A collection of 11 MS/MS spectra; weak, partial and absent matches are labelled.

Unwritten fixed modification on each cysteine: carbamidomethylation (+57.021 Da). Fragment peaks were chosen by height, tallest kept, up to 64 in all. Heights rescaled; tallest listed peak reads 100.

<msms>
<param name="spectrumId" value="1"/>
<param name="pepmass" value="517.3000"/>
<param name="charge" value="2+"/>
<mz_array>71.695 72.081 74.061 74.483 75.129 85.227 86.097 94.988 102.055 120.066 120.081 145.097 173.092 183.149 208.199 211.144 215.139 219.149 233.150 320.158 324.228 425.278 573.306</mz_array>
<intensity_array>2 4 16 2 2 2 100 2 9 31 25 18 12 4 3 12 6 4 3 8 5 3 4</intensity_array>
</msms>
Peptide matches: unassigned

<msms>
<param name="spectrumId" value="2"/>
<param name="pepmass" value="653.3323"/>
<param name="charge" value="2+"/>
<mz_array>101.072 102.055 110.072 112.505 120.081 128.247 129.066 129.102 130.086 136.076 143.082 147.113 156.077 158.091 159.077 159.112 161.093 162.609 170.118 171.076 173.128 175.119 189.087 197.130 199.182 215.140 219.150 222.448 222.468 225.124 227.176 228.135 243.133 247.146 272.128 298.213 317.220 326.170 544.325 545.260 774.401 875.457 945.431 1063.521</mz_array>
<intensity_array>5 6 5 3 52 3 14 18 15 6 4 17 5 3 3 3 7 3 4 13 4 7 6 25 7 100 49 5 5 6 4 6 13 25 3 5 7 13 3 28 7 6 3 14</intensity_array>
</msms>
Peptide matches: {"EITSTDDNIGIK": "80%"}
Peak labels: 215.140 = a(2), 129.102 = y(1)-H2O, 147.113 = y(1), 130.086 = y(1)-NH3, 1063.521 = y(10), 326.170 = b(3)-H2O, 243.133 = b(2), 317.220 = y(3), 774.401 = y(7), 225.124 = b(2)-H2O, 102.055 = a(1), 875.457 = y(8)

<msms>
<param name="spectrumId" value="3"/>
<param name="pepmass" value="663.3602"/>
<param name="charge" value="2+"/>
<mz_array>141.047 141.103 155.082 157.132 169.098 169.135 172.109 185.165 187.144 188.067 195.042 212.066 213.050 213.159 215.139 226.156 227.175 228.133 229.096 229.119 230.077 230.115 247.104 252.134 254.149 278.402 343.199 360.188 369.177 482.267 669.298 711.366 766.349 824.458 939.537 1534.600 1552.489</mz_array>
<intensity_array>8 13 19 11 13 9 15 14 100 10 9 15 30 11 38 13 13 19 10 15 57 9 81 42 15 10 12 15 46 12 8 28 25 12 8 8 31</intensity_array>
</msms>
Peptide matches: unknown

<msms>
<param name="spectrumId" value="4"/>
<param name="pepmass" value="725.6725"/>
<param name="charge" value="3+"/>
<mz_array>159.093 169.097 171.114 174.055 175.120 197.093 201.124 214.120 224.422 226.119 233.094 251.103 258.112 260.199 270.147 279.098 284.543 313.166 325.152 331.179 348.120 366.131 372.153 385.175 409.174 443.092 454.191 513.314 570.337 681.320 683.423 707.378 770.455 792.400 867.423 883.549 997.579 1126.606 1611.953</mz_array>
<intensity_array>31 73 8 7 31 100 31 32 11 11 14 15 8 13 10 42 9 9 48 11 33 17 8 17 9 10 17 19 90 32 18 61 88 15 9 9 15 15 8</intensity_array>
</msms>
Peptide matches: no peptide assigned

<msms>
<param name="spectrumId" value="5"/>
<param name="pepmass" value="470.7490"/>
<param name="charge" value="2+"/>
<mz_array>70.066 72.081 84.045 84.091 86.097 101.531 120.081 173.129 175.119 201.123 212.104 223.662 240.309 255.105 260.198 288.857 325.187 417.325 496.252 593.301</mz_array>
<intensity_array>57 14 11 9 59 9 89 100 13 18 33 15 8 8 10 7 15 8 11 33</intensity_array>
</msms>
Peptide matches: unassigned

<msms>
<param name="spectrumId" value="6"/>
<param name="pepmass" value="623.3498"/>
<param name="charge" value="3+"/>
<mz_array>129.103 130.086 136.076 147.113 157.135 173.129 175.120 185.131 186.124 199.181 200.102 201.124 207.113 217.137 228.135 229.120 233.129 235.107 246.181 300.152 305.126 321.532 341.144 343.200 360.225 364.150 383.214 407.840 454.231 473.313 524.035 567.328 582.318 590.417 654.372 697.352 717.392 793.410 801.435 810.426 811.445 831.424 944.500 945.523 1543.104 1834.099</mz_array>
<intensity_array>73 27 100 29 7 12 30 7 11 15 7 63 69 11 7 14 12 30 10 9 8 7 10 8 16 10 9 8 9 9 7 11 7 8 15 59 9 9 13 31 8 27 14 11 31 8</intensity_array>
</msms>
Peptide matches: no confident match

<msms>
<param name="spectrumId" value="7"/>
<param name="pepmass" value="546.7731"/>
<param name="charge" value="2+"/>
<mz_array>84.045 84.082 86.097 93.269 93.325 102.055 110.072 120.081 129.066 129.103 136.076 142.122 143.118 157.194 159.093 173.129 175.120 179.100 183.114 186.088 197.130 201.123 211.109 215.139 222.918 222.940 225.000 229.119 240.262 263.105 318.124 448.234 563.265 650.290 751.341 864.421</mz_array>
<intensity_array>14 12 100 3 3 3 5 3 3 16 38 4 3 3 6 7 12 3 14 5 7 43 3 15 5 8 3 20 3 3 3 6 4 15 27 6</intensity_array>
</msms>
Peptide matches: {"EVITSDICR": "95%"}
Modifications: only the fixed ones
Elemental formula: C44H77N13O17S
Precursor error: +3.2 ppm
Backbone bonds with an ion: 6 of 8
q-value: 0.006
Source protein: Transcription factor RfeG (SMACR_05387, A0A8S8ZQR4)
Residues: 33-41
Organism: Sordaria macrospora
Peak labels: 86.097 = immonium L/I, 201.123 = a(2), 751.341 = y(6), 229.119 = b(2), 215.139 = int(IT), 650.290 = y(5), 84.045 = immonium E-H2O, 175.120 = y(1), 197.130 = int(IT-H2O), 864.421 = y(7), 448.234 = y(3), 563.265 = y(4), 211.109 = b(2)-H2O, 102.055 = a(1), 318.124 = y(2)-NH3

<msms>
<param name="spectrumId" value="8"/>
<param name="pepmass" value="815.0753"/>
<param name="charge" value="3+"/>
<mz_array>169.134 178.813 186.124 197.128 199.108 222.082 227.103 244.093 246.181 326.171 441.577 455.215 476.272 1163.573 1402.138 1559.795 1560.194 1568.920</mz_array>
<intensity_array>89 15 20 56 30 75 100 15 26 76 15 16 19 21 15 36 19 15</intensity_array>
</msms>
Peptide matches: {"VPEIDSTPVENVEDSEVKTEVK": "60%"}
Peak labels: 227.103 = int(PE), 169.134 = a(2), 326.171 = b(3), 197.128 = b(2), 199.108 = int(TP), 246.181 = y(2), 1163.573 = y(10), 476.272 = y(4), 455.215 = int(PEID), 244.093 = int(EN)

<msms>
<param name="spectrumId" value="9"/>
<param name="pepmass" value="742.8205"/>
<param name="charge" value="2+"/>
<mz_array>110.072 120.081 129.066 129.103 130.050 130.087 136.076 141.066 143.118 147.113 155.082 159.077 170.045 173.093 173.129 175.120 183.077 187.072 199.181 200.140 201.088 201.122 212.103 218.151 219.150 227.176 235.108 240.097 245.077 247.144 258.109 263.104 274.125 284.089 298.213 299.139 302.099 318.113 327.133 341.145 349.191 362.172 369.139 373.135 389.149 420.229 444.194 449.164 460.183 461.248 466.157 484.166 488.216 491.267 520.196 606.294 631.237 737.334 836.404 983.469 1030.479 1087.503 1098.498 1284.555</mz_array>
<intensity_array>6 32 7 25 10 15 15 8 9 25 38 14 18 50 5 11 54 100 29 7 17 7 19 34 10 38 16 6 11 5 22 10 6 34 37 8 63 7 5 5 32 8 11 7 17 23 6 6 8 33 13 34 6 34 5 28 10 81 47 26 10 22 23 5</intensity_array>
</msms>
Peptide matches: unidentified

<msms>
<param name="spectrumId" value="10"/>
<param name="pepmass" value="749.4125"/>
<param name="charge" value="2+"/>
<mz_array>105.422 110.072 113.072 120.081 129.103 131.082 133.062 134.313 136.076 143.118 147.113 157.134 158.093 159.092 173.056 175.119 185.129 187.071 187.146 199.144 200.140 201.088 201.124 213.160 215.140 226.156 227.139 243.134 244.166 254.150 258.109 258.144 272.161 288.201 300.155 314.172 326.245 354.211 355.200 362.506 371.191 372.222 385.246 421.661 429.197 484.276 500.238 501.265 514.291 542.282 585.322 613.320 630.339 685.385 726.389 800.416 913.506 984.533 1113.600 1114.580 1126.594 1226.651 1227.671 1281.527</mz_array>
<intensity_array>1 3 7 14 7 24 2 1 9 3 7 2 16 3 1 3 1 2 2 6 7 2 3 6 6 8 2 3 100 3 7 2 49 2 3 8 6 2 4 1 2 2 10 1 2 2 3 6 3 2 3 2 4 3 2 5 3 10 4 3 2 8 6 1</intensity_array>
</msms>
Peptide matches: {"KLVLGLEEDEQPK": "60%"}
Peak labels: 244.166 = y(2), 226.156 = y(2)-H2O, 129.103 = y(1)-H2O, 147.113 = y(1), 501.265 = y(4), 326.245 = int(LVL), 355.200 = y(3)-NH3, 300.155 = int(GLE), 227.139 = y(2)-NH3, 354.211 = y(3)-H2O, 1126.594 = b(10), 429.197 = int(GLEE), 372.222 = y(3)

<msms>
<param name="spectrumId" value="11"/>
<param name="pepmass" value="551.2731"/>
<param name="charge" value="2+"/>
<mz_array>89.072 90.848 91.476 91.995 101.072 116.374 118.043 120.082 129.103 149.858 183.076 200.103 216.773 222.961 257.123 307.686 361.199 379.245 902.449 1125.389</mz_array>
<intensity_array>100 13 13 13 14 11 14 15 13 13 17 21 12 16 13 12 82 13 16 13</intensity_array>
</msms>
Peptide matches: {"AQGAGGALDWR": "55%"}
Peak labels: 361.199 = y(2), 200.103 = b(2), 183.076 = b(2)-NH3, 902.449 = y(9), 101.072 = immonium Q, 257.123 = b(3)

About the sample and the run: Sample from Sordaria macrospora. Peptides were generated by digestion with trypsin. These spectra were measured on Q Exactive HF. Fragment m/z values are singly charged equivalents where a charge could be assigned, and as recorded otherwise.